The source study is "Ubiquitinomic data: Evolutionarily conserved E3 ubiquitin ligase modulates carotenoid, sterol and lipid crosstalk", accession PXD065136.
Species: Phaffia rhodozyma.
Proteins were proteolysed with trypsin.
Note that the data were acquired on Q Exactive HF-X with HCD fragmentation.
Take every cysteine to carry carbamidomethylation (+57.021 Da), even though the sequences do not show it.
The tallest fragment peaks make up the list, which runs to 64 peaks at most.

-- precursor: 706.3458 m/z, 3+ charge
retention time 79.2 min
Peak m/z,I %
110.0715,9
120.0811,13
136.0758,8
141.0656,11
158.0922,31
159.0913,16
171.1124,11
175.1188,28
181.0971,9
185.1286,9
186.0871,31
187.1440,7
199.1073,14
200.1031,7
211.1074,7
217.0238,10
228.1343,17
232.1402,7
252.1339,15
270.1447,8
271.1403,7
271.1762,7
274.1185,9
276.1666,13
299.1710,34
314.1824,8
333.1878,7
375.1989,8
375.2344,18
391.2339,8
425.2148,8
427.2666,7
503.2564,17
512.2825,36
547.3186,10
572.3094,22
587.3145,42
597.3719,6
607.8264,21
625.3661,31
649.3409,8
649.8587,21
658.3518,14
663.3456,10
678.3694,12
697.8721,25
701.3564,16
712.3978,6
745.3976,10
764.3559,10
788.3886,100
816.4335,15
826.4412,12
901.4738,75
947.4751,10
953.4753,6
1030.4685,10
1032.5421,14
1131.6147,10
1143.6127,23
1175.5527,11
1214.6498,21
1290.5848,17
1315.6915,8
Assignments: 175.1188: y_1, 375.1989: y_3, 503.2564: y_4, 252.1339: y_4 2+, 745.3976: y_5, 816.4335: y_6, 947.4751: y_7, 1175.5527: y_9, 1290.5848: y_10, 186.0871: b_2, 299.1710: b_3, 158.0922: a_2, 271.1762: a_3, 159.0913: imm W
Suggested sequence: NALAASWLDNNMAK[GG]QAER (prob. 0.99)
Modifications: a diglycine remnant of ubiquitin on K14
Formula: C88H141N29O30S
Precursor error: +1.7 ppm
Share of listed intensity explained: 24%
Protein: Heat shock protein (A0A0F7SR66)
Protein positions: 704-721
Organism: Phaffia rhodozyma
Residues the ladder does not order: N1-A2, A4-L8, A16-E17